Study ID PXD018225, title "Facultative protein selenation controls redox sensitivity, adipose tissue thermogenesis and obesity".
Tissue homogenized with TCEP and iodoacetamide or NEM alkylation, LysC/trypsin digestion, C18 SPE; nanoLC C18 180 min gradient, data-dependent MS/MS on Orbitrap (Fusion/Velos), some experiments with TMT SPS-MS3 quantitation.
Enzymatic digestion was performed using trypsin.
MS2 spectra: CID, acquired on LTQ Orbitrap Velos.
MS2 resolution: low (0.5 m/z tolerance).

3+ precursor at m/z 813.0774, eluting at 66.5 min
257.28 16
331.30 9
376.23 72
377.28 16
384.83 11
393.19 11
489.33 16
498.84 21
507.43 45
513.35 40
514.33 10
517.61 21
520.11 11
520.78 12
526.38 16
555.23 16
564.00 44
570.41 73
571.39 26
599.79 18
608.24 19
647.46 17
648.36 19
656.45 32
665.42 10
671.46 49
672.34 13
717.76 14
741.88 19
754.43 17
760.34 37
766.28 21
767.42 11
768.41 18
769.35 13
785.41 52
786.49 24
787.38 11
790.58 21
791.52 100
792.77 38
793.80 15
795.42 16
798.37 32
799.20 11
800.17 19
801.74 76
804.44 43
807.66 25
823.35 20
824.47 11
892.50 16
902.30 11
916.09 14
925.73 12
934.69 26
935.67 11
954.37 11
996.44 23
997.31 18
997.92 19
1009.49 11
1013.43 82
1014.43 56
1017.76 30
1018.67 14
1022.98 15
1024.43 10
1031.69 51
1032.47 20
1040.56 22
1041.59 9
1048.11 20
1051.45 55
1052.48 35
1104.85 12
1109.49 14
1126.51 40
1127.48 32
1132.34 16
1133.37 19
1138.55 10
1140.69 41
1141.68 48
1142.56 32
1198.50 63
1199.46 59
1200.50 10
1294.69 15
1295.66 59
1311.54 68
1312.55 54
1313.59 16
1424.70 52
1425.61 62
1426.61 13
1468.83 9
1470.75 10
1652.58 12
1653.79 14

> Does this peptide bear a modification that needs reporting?
Yes, this peptide has a TMT 6/10/11-plex tag on the N-terminus, N-ethylmaleimide on C7, N-ethylmaleimide on C11 and a TMT 6/10/11-plex tag on K16.

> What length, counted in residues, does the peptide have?
Peptide length = 16 residues.

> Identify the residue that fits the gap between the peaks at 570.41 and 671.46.
The residue matching the gap of 101.05 is threonine (T), residue mass 101.05.

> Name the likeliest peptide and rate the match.
  [TMT6plex]-NTYGTGC[Nethylmaleimide]FLLC[Nethylmaleimide]NTGHK[TMT6plex] | high

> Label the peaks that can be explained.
{"257.28": "y2(2+)", "376.23": "y1", "377.28": "y1 isotope", "393.19": "y5(2+)", "507.43": "y6(2+)", "513.35": "y2", "514.33": "y2 isotope", "564.00": "y7(2+)", "570.41": "y3", "571.39": "y3 isotope", "599.79": "b8(2+)", "608.24": "b3", "647.46": "b9-H2O(2+)", "656.45": "b9(2+)", "671.46": "y4", "672.34": "y4 isotope", "766.28": "b5", "768.41": "y5-NH3", "785.41": "y5", "786.49": "y5 isotope", "795.42": "a6", "823.35": "b6", "824.47": "b6 isotope", "934.69": "b13(2+)", "996.44": "y6-NH3", "997.31": "y6-NH3 isotope", "1013.43": "y6", "1014.43": "y6 isotope", "1031.69": "b15(2+)", "1051.45": "b7", "1052.48": "b7 isotope", "1109.49": "y7-NH3", "1126.51": "y7", "1127.48": "y7 isotope", "1198.50": "b8", "1199.46": "b8 isotope", "1311.54": "b9", "1312.55": "b9 isotope", "1424.70": "b10", "1653.79": "y11-H2O"}